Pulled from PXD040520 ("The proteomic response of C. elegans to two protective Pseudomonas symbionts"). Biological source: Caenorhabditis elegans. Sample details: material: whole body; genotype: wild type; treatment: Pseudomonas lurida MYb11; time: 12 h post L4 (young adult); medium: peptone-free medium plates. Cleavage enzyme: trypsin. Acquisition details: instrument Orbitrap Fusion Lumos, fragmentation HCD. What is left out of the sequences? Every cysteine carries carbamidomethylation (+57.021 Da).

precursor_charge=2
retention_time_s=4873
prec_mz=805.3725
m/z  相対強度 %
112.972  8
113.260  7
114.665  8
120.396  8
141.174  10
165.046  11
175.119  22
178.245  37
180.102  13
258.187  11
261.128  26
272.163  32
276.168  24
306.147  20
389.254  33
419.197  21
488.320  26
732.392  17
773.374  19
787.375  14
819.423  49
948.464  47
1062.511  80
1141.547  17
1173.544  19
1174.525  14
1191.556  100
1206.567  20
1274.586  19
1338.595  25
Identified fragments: 175.12 -> y(1); 276.17 -> y(2); 389.25 -> y(3); 488.32 -> y(4); 732.39 -> y(6); 819.42 -> y(7); 948.46 -> y(8); 1062.51 -> y(9); 1191.56 -> y(10); 1338.60 -> y(11); 272.16 -> b(3); 419.20 -> b(4); 1173.54 -> y(10)-H2O; 1174.53 -> y(10)-NH3; 1274.59 -> y(11)-CH4SO; 773.37 -> precursor-CH4SO 2+; 261.13 -> LM[Oxidation] internal
Match: SALM[Oxidation]ENESEDVLTR (prob. 99%)
Modified residues: oxidation on M4
Molecular formula: C64H108N18O28S
Monoisotopic mass: 1608.7301 Da
Matched intensity: 76%
From protein: Long-chain-fatty-acid--CoA ligase (acs-5, Q9XWD1)
Stretches of unproven order: S1-L3, E9-D10